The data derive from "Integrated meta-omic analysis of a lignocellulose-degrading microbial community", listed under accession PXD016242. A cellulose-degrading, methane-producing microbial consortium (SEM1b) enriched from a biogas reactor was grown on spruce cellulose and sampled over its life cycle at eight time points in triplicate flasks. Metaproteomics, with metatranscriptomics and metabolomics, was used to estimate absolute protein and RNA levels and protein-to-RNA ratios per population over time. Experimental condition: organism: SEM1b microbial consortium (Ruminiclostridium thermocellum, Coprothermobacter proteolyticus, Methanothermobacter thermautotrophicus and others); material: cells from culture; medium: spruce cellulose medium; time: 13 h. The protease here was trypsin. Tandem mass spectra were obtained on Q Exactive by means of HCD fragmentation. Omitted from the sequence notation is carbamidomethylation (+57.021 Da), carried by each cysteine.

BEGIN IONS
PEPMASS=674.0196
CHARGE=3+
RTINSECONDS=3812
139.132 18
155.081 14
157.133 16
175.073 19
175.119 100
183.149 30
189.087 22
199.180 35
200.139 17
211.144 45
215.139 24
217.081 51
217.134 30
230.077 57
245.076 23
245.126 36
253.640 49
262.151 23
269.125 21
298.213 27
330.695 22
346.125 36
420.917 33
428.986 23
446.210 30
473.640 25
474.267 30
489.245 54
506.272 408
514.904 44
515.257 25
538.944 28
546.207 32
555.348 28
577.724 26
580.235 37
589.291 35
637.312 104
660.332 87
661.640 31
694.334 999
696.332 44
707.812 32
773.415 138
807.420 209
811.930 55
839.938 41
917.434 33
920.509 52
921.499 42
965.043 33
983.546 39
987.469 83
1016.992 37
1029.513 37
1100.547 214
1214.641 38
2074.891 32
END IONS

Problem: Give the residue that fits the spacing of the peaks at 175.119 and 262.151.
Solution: It works out to 87.032, which fits serine (S) (residue mass 87.032).

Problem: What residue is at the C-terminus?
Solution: R, arginine.

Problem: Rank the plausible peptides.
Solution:
1) TDEEAKELLALLGMPFSR - 0.99

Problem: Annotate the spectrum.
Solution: y1 +R at 175.119; y2 +S at 262.151; y4 +PF at 506.272; y4(2+) at 253.640; y5 +M at 637.312; y6 +G at 694.334; y7 +L at 807.420; y8 +L at 920.509; b2 +TD at 217.081; b3 +E at 346.125; b5 +EA at 546.207; b9 at 1029.513; b9(2+) at 515.257; b10 +A at 1100.547; y2-NH3 at 245.126; y4-NH3 at 489.245; a2 at 189.087; internal AK at 200.139; internal DE at 245.076; internal LLA at 298.213

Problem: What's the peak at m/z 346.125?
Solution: The annotation at m/z 346.125 is b3, which stands for the first 3 residues (TDE), charge 1+.

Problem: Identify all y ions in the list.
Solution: y1, y2, y4, y5, y6, y7 and y8.